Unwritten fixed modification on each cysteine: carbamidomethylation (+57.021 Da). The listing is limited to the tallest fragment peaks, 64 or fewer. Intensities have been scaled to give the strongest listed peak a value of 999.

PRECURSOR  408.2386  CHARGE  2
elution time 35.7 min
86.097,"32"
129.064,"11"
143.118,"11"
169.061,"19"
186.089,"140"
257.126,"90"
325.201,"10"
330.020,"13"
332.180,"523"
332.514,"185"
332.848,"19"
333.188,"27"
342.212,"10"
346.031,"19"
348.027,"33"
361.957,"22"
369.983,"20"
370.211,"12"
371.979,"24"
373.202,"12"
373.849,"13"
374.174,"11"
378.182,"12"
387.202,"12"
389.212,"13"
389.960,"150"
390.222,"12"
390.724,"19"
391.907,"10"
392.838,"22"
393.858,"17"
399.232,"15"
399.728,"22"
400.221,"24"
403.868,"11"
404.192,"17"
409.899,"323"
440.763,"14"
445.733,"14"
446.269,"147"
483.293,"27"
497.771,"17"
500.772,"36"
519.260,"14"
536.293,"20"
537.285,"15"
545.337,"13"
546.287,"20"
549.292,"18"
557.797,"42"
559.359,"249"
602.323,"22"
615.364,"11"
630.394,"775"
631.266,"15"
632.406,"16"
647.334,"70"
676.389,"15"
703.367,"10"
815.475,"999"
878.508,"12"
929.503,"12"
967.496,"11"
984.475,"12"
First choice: GQALIASR [45%] or GQALLASR [45%]
I/L variants: identical fragment masses.
Peaks accounted for, taking the likeliest candidate:
86.097: imm. L/I
169.061: b2-NH3
186.089: b2
257.126: b3
333.188: y3
370.211: b4
399.232: parent-H2O 2+
399.728: parent-NH3 2+
446.269: y4
483.293: b5
559.359: y5
630.394: y6
815.475: parent

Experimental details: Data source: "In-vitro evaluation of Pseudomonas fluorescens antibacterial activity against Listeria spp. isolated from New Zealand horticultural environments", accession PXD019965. Biological source: Pseudomonas fluorescens. Sample conditions: material: cells; medium: BHI broth; time: 24 h growth; extract: whole-cell lysate, tryptic digest. Digested with trypsin. Source instrument: TripleTOF 6600.